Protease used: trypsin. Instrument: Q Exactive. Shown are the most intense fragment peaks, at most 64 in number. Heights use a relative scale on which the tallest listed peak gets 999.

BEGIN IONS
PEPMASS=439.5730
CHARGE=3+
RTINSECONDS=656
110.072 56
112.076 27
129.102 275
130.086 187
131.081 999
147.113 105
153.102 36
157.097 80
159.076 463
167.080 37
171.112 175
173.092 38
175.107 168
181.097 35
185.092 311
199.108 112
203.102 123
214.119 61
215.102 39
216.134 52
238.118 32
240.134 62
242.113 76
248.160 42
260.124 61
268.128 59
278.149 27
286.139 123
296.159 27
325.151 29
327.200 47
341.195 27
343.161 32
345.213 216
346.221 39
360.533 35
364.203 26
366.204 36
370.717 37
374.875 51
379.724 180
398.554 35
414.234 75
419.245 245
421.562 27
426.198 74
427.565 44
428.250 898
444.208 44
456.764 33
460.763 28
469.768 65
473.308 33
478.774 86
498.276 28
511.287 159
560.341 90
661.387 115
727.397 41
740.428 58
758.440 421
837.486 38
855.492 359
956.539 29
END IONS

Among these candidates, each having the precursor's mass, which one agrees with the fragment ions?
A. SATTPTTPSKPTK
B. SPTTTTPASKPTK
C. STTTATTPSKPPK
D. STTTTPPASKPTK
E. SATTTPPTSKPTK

Answer E: SATTTPPTSKPTK. b and y ion matches: 11 for A, 7 for B, 5 for C, 5 for D and 14 for E.

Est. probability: 99%
Interpreted peaks: y1-H2O+ 129.10, y1-NH3+ 130.09, a2+ 131.08, y1+ 147.11, b2+ 159.08, internal TP-CO 171.11, internal AT 173.09, internal TT-CO 175.11, internal TP-H2O 181.10, internal TT-H2O 185.09, internal TP 199.11, internal TT 203.10, internal SK 216.13, b3-H2O+ 242.11, y2+ 248.16, b3+ 260.12, internal PTS-H2O 268.13, internal TPP-H2O 278.15, internal PTS 286.14, internal TPP 296.16, y3-H2O+ 327.20, b4-H2O+ 343.16, y3+ 345.21, y7-H2O++ 370.72, y7++ 379.72, internal PTSK 414.23, y8-H2O++ 419.25, y8++ 428.25, b5-H2O+ 444.21, y9-H2O++ 469.77, y4+ 473.31, y9++ 478.77, internal PPTSK 511.29, y5+ 560.34, y6+ 661.39, y7-H2O+ 740.43, y7+ 758.44, y8-H2O+ 837.49, y8+ 855.49, y9+ 956.54